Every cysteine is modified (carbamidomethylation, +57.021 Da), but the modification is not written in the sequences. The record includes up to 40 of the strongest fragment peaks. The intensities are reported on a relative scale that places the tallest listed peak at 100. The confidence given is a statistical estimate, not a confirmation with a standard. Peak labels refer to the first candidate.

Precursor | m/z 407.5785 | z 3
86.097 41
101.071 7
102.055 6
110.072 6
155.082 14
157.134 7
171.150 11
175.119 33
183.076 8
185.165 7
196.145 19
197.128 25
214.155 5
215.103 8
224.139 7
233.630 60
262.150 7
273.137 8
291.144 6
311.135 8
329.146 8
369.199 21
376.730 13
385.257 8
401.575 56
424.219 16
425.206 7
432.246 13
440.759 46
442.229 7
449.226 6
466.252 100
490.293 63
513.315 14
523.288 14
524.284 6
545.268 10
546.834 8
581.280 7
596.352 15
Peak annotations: 175.119 is y1 +R | 385.257 is y3 +PL | 596.352 is y5 +PN | 376.730 is y6++ +R | 440.759 is y7++ +Q | 490.293 is y8++ +V | 546.834 is y9++ +L | 432.246 is y7-NH3++ | 224.139 is b2-H2O | 101.071 is a1 | 214.155 is a2 | 401.575 is prec-H2O+++ | 86.097 is imm(L/I)
Suggested sequence: QLVQRPNPLR, 0.99
Mods: none; Precursor mass error: -1.0 ppm; Explained intensity: 43%; Backbone bonds with an ion: 7 of 9; Protein: Acyl-CoA dehydrogenase (FRAAL3416, Q0RK98); Residues: 380-389; Observed mass: 1219.714 Da; Order not shown by the fragments: P6-N7, P8-L9
Probable second peptide in the scan: QAEIVVDPGHR/3 at m/z 407.55, with 329.146 is b3 | 369.199 is y3 | 442.229 is b4 | 466.252 is y4 | 581.280 is y5

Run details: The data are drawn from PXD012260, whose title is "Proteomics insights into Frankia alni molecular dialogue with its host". Sampled organism(s): Frankia alni ACN14a. Recorded for this sample: strain: ACN14a. The protein sample was treated with trypsin for digestion. Tandem mass spectra were obtained on Q Exactive.